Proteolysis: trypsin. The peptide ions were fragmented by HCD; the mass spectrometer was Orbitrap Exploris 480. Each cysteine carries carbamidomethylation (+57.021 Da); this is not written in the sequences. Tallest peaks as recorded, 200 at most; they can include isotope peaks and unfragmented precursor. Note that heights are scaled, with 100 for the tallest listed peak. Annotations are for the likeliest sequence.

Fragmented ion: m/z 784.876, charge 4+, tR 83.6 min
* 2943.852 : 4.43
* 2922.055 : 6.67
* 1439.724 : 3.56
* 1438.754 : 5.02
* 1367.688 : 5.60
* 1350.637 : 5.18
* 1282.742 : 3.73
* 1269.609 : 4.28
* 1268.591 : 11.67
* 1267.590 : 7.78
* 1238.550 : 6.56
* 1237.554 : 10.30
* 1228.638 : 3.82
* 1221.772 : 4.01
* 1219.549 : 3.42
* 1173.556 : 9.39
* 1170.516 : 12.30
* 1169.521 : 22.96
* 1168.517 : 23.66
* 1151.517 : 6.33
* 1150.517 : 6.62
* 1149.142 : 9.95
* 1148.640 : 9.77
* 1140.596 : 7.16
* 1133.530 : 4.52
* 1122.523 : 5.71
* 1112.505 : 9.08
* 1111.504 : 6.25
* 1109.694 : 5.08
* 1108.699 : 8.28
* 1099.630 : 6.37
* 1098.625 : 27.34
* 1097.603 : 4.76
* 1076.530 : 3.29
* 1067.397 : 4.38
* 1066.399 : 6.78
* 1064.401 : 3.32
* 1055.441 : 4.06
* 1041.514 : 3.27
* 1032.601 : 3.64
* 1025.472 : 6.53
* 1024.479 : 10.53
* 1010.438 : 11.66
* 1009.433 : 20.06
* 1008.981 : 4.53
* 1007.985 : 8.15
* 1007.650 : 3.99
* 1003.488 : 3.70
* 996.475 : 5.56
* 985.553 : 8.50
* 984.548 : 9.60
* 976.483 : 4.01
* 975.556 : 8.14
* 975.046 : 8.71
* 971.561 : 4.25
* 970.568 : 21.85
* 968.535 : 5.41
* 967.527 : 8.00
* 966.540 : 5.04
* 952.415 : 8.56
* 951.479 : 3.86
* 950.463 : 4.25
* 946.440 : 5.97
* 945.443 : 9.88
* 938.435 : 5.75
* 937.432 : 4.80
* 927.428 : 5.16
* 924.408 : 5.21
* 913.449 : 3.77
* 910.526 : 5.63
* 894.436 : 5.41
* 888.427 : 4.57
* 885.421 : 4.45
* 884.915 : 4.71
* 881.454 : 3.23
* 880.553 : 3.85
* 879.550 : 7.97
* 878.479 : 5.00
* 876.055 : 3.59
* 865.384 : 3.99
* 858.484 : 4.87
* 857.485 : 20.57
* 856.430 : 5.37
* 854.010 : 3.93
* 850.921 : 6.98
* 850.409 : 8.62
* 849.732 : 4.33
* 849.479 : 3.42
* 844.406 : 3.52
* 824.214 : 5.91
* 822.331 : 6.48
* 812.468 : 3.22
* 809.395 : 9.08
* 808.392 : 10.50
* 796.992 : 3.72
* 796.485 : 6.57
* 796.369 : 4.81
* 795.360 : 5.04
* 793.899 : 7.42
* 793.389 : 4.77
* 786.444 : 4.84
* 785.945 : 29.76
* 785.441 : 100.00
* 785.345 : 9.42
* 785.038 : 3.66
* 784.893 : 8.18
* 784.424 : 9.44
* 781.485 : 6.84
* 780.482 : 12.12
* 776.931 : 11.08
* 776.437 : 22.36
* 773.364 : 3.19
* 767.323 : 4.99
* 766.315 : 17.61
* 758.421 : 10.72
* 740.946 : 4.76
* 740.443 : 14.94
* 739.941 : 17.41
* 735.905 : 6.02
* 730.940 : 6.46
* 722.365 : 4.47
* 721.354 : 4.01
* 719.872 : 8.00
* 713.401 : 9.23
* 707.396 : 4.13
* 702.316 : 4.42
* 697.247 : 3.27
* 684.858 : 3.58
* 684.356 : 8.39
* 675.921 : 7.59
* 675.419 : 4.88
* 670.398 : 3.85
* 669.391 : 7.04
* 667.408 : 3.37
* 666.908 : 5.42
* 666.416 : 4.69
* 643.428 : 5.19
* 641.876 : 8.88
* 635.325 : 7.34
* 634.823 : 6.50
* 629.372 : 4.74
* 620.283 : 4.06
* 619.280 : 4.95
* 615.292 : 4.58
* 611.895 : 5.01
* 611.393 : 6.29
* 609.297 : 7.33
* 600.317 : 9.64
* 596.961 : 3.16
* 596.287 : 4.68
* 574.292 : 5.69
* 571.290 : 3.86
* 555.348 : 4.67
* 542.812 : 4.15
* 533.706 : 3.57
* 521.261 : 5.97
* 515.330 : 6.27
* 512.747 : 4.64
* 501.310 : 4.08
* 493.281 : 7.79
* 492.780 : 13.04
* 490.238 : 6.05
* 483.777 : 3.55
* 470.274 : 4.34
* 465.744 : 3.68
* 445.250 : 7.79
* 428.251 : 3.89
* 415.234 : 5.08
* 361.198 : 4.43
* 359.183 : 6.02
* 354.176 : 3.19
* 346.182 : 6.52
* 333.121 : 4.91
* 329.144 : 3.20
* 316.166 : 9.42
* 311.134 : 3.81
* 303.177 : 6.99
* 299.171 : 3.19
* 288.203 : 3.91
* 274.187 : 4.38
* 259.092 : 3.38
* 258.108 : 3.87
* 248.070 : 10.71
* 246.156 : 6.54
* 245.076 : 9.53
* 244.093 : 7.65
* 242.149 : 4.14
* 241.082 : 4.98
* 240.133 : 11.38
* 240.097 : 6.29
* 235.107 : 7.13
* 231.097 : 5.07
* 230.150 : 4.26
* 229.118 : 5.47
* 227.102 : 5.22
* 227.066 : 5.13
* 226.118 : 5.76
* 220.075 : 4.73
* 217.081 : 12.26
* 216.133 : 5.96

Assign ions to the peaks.
y_2 361.198; y_3 490.238; y_4 619.280; y_5 766.315; y_6 865.384; y_7 952.415; y_8 1009.433; y_9 1122.523; y_10 1237.554; y_11 1350.637; y_19^2 1112.505; b_2 235.107; b_5 615.292; b_7 856.430; b_8 913.449; b_9 1041.514; b_9^2 521.261; b_10 1140.596; b_11^2 634.823; b_12 1367.688; b_12^2 684.356; b_13 1438.754; b_13^2 719.872; b_14^2 793.389; b_15^2 850.409; b_16^3 596.287; b_17^2 950.463; b_18^2 1007.985; y_5-CH4SO 702.316; y_8-CH4SO 945.443; y_10-CH4SO 1173.556; y_10-H2O 1219.549; b_3-NH3 346.182; b_9-NH3 1024.479; b_9-NH3^2 512.747; b_16-H2O^2 884.915; int QIG 299.171; int AM[Oxidation]N 333.121; y_4 iso1 620.283; b_11^2 iso1 635.325; b_12^2 iso1 684.858; y_5 iso1 767.323; b_16-H2O^2 iso1 885.421; y_8-CH4SO iso1 946.440; y_8 iso1 1010.438; y_10 iso1 1238.550

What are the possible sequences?
FSKHDQIGQVQVAM[Oxidation]NSIDLGSVM[Oxidation]EEWR
Assignment confidence: high, 99%